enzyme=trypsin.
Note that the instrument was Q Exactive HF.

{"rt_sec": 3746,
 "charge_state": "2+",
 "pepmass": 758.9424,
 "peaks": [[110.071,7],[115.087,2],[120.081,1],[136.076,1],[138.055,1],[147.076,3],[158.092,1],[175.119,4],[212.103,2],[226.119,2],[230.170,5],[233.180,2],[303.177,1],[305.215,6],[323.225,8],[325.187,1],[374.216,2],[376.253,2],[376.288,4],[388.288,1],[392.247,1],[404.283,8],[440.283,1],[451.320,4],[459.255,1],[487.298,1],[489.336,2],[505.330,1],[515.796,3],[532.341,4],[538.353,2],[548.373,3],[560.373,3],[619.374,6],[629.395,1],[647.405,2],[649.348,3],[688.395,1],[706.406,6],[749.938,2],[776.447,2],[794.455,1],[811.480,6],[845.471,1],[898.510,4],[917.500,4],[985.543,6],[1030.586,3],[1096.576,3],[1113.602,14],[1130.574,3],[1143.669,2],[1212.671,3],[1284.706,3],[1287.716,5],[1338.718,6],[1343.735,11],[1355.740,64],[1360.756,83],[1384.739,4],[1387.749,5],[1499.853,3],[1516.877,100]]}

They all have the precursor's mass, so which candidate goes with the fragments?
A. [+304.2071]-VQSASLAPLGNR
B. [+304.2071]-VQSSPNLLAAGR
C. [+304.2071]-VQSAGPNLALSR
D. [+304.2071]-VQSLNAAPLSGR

Select B ([+304.2071]-VQSSPNLLAAGR).

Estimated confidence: 99%
What each peak is: y1 +R = 175.119 | y3 +AG = 303.177 | y4 +A = 374.216 | y5 +L = 487.298 | y8 +PNL = 811.480 | y9 +S = 898.510 | y10 +S = 985.543 | y11 +Q = 1113.602 | b1 +[+304.2071]-V = 404.283 | b2 +Q = 532.341 | b3 +S = 619.374 | b4 +S = 706.406 | b6 +PN = 917.500 | b7 +L = 1030.586 | b8 +L = 1143.669 | y1-NH3 = 158.092 | y8-NH3 = 794.455 | y11-NH3 = 1096.576 | b4-H2O = 688.395 | a1 = 376.288 | precursor-H2O++ = 749.938 | precursor = 1516.877 | tag ion = 305.215